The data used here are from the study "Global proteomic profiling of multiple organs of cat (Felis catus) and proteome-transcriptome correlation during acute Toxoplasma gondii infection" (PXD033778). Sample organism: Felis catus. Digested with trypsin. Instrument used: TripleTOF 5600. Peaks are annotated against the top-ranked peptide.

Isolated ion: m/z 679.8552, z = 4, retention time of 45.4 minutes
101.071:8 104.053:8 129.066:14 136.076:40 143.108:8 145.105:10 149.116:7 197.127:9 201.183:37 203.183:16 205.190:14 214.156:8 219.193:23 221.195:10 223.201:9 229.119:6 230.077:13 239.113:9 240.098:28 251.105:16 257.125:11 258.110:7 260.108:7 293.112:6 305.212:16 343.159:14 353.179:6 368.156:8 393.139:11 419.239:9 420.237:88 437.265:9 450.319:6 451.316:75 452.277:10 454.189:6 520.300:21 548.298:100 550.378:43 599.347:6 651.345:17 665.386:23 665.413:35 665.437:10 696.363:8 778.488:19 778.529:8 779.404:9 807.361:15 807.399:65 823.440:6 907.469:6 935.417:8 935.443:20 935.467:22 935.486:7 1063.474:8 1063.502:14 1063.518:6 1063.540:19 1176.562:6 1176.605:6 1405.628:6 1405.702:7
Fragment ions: y(1) +K[+304.2054] (451.316); y(2) +V (550.378); y(3) +D (665.413); y(4) +L (778.488); b(1) +[+304.2054]-D (420.237); b(2) +Q (548.298); b(4) +MQ (807.399); b(5) +Q (935.467); b(6) +Q (1063.518); b(7) +L (1176.605); a(2) (520.300); a(3) (651.345); a(4) (779.404); int(LD) (229.119); int(ND) (230.077); int(EQ-18) (240.098); int(QQ) (257.125); int(EQ) (258.110); int(QM) (260.108); int(YE) (293.112); int(LND) (343.159); int(NDY) (393.139); Q immonium (101.071); M immonium (104.053); Y immonium (136.076); intact tag (305.212)
Likeliest peptide: [+304.2054]-DQMQQQLNDYEQLLDVK[+304.2054]
Certainty: confident, 99%
Modified residues: an iTRAQ 8-plex tag on the N-terminus and an iTRAQ 8-plex tag on K17
Precursor error: -3.0 ppm
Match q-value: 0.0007
Measured neutral mass: 2715.392 Da
Residues whose order the peaks leave open: M3-Q4, N8-L13